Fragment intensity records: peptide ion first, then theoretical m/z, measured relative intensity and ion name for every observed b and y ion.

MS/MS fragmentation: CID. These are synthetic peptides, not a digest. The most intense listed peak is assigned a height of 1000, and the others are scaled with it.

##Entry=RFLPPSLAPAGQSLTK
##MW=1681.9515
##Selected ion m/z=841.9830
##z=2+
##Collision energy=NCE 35
   Product m/z         height          label
       248.160             20             y2
       304.177             30             b2
       361.245             30             y3
       401.227             10          y8^2+
       417.261            200             b3
       441.763             40          b8^2+
       448.277             70             y4
       490.290             10          b9^2+
       514.314             30             b4
       525.808             30         b10^2+
       554.319             30         b11^2+
       576.335             20             y5
       585.330             10         y12^2+
       611.366             30             b5
       618.348             30         b12^2+
       633.357            110             y6
       661.864             70         b13^2+
       690.398             10         y14^2+
       698.398             60             b6
       704.394             50             y7
       718.406             50         b14^2+
       763.932             20         y15^2+
       768.930            160         b15^2+
       801.446            640             y8
       811.482            270             b7
       872.484            130             y9
       882.520           1000             b8
       979.572             30             b9
       985.568             40            y10
      1050.609            150            b10
      1072.600             40            y11
      1107.631             80            b11
      1169.652             40            y12
      1235.690            180            b12
      1266.705            310            y13
      1322.722            100            b13
      1379.789             20            y14
      1435.806            210            b14
      1526.858             30            y15
      1536.853            100            b15

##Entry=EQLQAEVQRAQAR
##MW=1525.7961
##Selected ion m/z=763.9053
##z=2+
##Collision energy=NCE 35
   Product m/z         height          label
       246.156             20             y2
       258.108             40             b2
       365.209             10          y6^2+
       371.193             30             b3
       374.215             40             y3
       414.744            150          y7^2+
       445.252            130             y4
       479.265             20          y8^2+
       499.251             10             b4
       514.783             60          y9^2+
       541.783             20          b9^2+
       570.288             50             b5
       577.302             30         b10^2+
       578.813             50         y10^2+
       601.353             40             y5
       635.355            140         y11^2+
       641.331             30         b11^2+
       676.849             30         b12^2+
       699.331           1000             b6
       729.411             50             y6
       798.399             10             b7
       828.480             90             y7
       957.522             10             y8
      1028.560             30             y9
      1082.559             70             b9
      1153.596             30            b10
      1156.618             20            y10
      1281.655             30            b11
      1352.692            140            b12

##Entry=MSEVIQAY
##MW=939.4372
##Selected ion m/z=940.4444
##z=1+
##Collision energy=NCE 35
   Product m/z         height          label
       348.122             30             b3
       381.177             90             y3
       447.191            100             b4
       494.261             80             y4
       560.275            180             b5
       593.329             40             y5
       688.333            280             b6
       722.372             20             y6
       759.371           1000             b7
       809.404             20             y7

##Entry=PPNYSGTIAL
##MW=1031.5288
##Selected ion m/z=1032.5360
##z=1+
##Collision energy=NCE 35
   Product m/z         height          label
       309.156            100             b3
       472.219            380             b4
       559.251            270             b5
       561.324             20             y6
       616.273            120             b6
       717.320            360             b7
       724.388             30             y7
       830.404           1000             b8
       838.430             50             y8
       901.441            740             b9
       935.483            170             y9

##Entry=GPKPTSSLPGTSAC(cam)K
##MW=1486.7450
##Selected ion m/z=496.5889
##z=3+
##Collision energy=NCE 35
   Product m/z         height          label
       283.176             30             b3
       360.671           1000          y7^2+
       378.181             10             y3
       384.716            340          b8^2+
       417.213             20          y8^2+
       433.243             40          b9^2+
       461.753             30         b10^2+
       465.213             30             y4
       481.277             10             b5
       512.277             20         b11^2+
       555.793             30         b12^2+
       566.260             20             y5
       623.282             50             y6
       655.341             90             b7
       671.327             20         b14^2+
       720.334            470             y7
       768.425            420             b8

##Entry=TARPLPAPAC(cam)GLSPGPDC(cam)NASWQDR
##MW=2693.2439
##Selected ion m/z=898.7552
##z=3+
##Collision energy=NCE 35
   Product m/z         height          label
       329.193             10             b3
       418.204             30             y3
       539.330             20             b5
       546.785             20         b11^2+
       603.327            100         b12^2+
       604.284             50             y4
       624.757             70         y10^2+
       646.843            310         b13^2+
       653.267             20         y11^2+
       691.316             70             y5
       695.369             30         b14^2+
       701.794           1000         y12^2+
       707.420             90             b7
       723.880             50         b15^2+
       745.310            290         y13^2+
       762.353             30             y6
       772.406             10         b16^2+
       801.852             10         y14^2+
       829.920             40         b17^2+
       875.510             40             b9
       876.396             40             y7
       966.956             30         b19^2+
       994.423            110         y18^2+
      1002.475             80         b20^2+
      1035.540             20            b10
      1036.427             60             y8
      1045.991             50         b21^2+
      1078.468             40         y20^2+
      1092.562             20            b11
      1139.031             50         b22^2+
      1183.536             30         y22^2+
      1203.060             30         b23^2+
      1205.646            100            b12
      1248.506             40            y10
      1260.573             30         b24^2+
      1261.587             10         y23^2+
      1292.678            300            b13
      1305.528             40            y11
      1402.580            240            y12
      1489.612             40            y13

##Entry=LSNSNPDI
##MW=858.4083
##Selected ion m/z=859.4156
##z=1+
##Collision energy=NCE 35
   Product m/z         height          label
       315.166             50             b3
       344.182            370             y3
       402.198             30             b4
       458.225            170             y4
       516.241           1000             b5
       545.257             50             y5
       613.294             80             b6
       659.299            280             y6
       728.321            280             b7
       746.332             50             y7

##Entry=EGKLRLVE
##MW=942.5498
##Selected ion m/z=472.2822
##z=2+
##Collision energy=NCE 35
   Product m/z         height          label
       148.060            177             y1
       247.129            147             y2
       315.166             59             b3
       349.221             29          b6^2+
       360.213             29             y3
       379.250            294          y6^2+
       398.756            412          b7^2+
       407.761           1000          y7^2+
       428.250             59             b4
       516.314            323             y4
       584.352             59             b5
       629.398            412             y5
       697.436             88             b6
       796.504            147             b7

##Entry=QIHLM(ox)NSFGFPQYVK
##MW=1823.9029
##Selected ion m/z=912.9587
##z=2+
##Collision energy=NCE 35
   Product m/z         height          label
       379.209             48             b3
       409.245            119             y3
       492.293             48             b4
       494.239             48          b8^2+
       522.750            238          b9^2+
       537.303             24             y4
       593.798             71         y10^2+
       596.284             71         b10^2+
       634.356            952             y5
       639.328             71             b5
       667.316             48         y11^2+
       723.858             24         y12^2+
       753.371             71             b6
       781.424            357             y6
       790.372             95         b13^2+
       792.387           1000         y13^2+
       838.446            286             y7
       839.906            190         b14^2+
       840.403            143             b7
       848.929             95         y14^2+
       985.514            143             y8
       987.472             95             b8
      1044.493             48             b9
      1072.546            119             y9
      1186.589            214            y10
      1191.562            405            b10
      1333.625            190            y11
      1446.709            167            y12
      1579.736             24            b13
      1583.767             71            y13
      1678.805             48            b14

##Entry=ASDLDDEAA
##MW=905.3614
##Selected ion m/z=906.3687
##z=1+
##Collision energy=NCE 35
   Product m/z         height          label
       387.187             10             b4
       502.214             70             b5
       617.241             80             b6
       633.273             40             y6
       746.284            450             b7
       748.300             30             y7
       817.321           1000             b8

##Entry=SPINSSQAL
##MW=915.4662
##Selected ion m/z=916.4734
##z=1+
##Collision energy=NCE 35
   Product m/z         height          label
       331.198             10             y3
       412.219            110             b4
       418.230             20             y4
       499.251            150             b5
       505.262             10             y5
       586.283            130             b6
       619.305            170             y6
       714.342            340             b7
       732.389            100             y7
       785.379           1000             b8
       829.441             20             y8

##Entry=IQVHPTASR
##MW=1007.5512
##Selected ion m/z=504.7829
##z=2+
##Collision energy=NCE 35
   Product m/z         height          label
       175.119            140             y1
       242.150            290             b2
       262.151             20             y2
       333.188             20             y3
       334.677            110          y6^2+
       341.218            190             b3
       384.212            110          y7^2+
       434.236             40             y4
       448.241            110          y8^2+
       478.277            390             b4
       531.289           1000             y5
       575.330             30             b5
       668.347            530             y6
       676.378             10             b6
       747.415             10             b7
       767.416            490             y7
       834.447             20             b8

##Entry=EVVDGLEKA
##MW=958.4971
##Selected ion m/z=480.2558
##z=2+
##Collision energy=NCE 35
   Product m/z         height          label
       218.150            330             y2
       229.118            100             b2
       230.642             40          y4^2+
       259.153             10          y5^2+
       328.187             50             b3
       347.193            690             y3
       366.200            490          y7^2+
       435.732            130          b8^2+
       443.214             80             b4
       460.277            130             y4
       500.235             20             b5
       517.298            480             y5
       613.319             50             b6
       632.325           1000             y6
       731.393            450             y7
       742.362            100             b7
       830.462             20             y8
       870.457             20             b8

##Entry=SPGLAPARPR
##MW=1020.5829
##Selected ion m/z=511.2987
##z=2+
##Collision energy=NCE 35
   Product m/z         height          label
       175.119             40             y1
       185.092             60             b2
       242.114            240             b3
       272.172            190             y2
       298.685            140          y5^2+
       334.204            160          y6^2+
       355.198            150             b4
       390.746            150          y7^2+
       419.256            460          y8^2+
       424.243             20          b9^2+
       426.235            240             b5
       428.273             40             y3
       467.783            350          y9^2+
       499.310            100             y4
       596.363           1000             y5
       667.400            440             y6
       750.426            180             b8
       780.484             80             y7
       837.505             80             y8
       847.478             40             b9